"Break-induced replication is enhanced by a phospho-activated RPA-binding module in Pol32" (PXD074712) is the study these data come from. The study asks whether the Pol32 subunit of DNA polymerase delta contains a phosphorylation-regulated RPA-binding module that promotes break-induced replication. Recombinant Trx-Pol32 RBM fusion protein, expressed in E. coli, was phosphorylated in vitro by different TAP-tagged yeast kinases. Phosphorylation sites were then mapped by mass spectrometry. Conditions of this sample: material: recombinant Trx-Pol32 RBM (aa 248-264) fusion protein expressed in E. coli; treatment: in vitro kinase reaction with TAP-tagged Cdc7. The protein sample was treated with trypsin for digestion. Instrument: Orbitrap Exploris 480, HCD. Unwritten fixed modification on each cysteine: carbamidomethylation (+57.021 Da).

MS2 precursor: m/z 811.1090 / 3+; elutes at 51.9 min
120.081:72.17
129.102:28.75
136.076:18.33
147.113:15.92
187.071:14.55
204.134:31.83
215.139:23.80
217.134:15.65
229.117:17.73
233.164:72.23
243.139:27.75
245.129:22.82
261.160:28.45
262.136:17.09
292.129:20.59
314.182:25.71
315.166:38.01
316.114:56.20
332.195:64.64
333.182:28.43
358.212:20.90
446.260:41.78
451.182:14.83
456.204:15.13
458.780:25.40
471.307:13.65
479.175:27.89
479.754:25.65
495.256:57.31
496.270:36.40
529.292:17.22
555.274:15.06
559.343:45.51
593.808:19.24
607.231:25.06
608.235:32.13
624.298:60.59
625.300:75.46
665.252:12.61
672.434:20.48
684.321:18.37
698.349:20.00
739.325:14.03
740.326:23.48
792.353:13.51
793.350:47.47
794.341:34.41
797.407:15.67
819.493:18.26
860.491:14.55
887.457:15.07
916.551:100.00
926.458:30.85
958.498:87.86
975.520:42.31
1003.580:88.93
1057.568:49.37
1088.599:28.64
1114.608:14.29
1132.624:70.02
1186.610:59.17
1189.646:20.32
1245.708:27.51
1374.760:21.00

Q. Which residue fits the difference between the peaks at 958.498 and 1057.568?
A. The spacing of 99.070 matches valine (V), whose residue mass is 99.068.

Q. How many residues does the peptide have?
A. Length: 22 residues.

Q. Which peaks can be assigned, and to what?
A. y1 = 147.113; y2 = 262.136; y3 = 333.182; y4 = 446.260; y5 = 559.343; y6 = 672.434; y7 = 819.493; y8 = 916.551; y8^2 = 458.780; y9 = 1003.580; y10 = 1132.624; y11 = 1245.708; y12 = 1374.760; b2 = 261.160; b8 = 887.457; b9 = 958.498; b9^2 = 479.754; b10 = 1057.568; b10^2 = 529.292; b11 = 1186.610; b11^2 = 593.808; y1-18 = 129.102; y3-18 = 315.166; y10-18 = 1114.608; a2 = 233.164; AD internal = 187.071; PF-28 internal = 217.134; VE internal = 229.117; PF internal = 245.129; PFI internal = 358.212; PETGAV internal = 555.274; imm F = 120.081

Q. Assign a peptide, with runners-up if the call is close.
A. FINKPETGAVELESPFILLADK
How sure: near certain
Also possible: none found

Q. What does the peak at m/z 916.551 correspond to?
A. mz=916.551; ion=y8; description=the last 8 residues (PFILLADK), charge 1+

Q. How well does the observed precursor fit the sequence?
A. Error +0.2 ppm vs. calculated m/z 811.1088.

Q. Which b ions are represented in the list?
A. b2, b8, b9, b10 and b11.

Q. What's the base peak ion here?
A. For m/z 916.551, the assignment is y8: the last 8 residues (PFILLADK), charge 1+.